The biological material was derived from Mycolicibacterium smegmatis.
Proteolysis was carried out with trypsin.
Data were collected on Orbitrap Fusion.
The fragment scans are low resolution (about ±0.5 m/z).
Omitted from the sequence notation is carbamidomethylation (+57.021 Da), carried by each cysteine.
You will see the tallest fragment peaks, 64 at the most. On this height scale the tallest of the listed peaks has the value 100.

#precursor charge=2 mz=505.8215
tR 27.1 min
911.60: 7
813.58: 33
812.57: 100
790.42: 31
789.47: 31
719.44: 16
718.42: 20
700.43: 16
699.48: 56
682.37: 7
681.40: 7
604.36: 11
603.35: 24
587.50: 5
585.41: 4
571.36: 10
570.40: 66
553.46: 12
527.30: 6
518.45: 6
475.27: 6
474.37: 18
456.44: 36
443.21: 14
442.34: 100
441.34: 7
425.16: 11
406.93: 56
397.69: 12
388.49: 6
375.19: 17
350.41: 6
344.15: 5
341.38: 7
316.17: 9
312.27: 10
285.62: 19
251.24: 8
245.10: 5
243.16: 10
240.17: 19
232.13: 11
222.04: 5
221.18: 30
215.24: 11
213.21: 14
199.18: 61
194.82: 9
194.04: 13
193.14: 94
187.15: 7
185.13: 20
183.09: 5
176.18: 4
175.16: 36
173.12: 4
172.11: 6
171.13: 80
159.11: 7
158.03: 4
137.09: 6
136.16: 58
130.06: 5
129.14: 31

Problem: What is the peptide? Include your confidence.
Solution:
1) VVLEKPIGR	99%

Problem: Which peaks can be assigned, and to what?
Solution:
171.13 → a2
175.16 → y1
199.18 → b2
215.24 → y2-NH3
232.13 → y2
312.27 → b3
350.41 → y6^2+
406.93 → y7^2+
441.34 → b4
442.34 → y4
443.21 → y4 M+1
456.44 → y8^2+
553.46 → y5-NH3
570.40 → y5
571.36 → y5 M+1
681.40 → y6-H2O
699.48 → y6
700.43 → y6 M+1
812.57 → y7
813.58 → y7 M+1
911.60 → y8

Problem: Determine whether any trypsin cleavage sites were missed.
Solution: None.

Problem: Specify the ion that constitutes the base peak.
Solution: That's y7 at m/z 812.57, in other words the last 7 residues (LEKPIGR), charge 1+.